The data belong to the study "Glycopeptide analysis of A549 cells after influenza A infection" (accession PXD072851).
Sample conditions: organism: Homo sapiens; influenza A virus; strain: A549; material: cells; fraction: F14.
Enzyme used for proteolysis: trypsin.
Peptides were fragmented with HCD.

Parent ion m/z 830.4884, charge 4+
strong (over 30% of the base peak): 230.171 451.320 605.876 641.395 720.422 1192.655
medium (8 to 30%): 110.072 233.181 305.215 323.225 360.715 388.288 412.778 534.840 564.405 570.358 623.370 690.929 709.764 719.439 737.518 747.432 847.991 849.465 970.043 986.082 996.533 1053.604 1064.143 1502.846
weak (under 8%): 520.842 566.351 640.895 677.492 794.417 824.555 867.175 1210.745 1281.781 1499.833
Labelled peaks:
305.215,tag ion
360.715,y4^2+
412.778,b2^2+
451.320,y1
534.840,b4^2+
566.351,y2
570.358,b5^2+
605.876,b6^2+
623.370,y3
641.395,b7^2+
690.929,b8^2+
709.764,b12^3+
719.439,b9^2+
720.422,y4
737.518,b1
747.432,internal-GQEK[TMTpro]
824.555,b2
847.991,b11^2+
849.465,y5
867.175,b16^3+
970.043,y12^2+
996.533,y6
1064.143,b12^2+
1192.655,y8
1210.745,b6
1281.781,b7
Best hit: [TMTpro]-K[TMTpro]SPFAAAVGQEK[TMTpro]PVFEPGDK[TMTpro] 99%
Mods: a TMTpro tag on the N-terminus, a TMTpro tag on K1, a TMTpro tag on K12 and a TMTpro tag on K20; Calculated monoisotopic mass: 3317.9130 Da; Error: +3.5 ppm; Backbone bonds with an ion: 16 of 19; Organism: Homo sapiens; Measured neutral mass: 3317.924 Da